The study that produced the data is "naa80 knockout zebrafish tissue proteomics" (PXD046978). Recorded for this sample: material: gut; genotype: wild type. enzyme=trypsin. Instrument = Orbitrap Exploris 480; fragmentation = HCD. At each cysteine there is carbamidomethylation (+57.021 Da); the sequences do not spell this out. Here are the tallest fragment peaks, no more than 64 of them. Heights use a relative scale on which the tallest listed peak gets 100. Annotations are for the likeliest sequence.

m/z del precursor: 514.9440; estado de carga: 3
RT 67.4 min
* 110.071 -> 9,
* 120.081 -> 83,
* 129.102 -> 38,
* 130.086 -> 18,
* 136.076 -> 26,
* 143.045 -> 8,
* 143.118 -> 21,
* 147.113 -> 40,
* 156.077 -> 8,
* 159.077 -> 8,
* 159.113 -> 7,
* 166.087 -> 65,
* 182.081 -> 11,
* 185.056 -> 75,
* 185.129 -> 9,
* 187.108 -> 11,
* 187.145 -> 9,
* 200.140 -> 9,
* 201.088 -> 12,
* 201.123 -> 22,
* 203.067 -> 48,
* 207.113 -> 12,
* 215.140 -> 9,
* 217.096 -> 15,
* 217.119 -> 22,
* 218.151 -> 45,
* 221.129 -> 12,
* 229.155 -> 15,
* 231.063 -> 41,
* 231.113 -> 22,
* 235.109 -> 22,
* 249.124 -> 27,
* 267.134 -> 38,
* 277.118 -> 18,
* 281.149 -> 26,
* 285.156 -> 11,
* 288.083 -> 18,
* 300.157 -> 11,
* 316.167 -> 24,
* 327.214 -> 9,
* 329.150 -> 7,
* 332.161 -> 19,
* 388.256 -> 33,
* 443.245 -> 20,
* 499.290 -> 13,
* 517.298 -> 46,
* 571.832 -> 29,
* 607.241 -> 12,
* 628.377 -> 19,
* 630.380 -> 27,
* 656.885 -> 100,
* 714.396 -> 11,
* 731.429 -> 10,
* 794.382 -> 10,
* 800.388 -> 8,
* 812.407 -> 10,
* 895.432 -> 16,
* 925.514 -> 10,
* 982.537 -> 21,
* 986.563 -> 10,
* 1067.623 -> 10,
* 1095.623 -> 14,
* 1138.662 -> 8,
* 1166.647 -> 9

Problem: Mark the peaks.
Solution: y13^2+ (656.885); a2 (203.067); y5 (517.298); y2 (218.151); b2 (231.063); y1 (147.113); y1-18 (129.102); y4 (388.256); y11^2+ (571.832); y6 (630.380); y2-17 (201.123); y12^2+ (628.377); b3 (288.083); y1-17 (130.086); b9-18 (895.432); y5-18 (499.290); y14^2+ (714.396); internal-LEG (300.157); y10 (986.563); y7 (731.429); b8-18 (794.382); internal-GIR (327.214); y2-18 (200.140)

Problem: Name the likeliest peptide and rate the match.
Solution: DDGIRPGTTLEGLAK, confident, 99%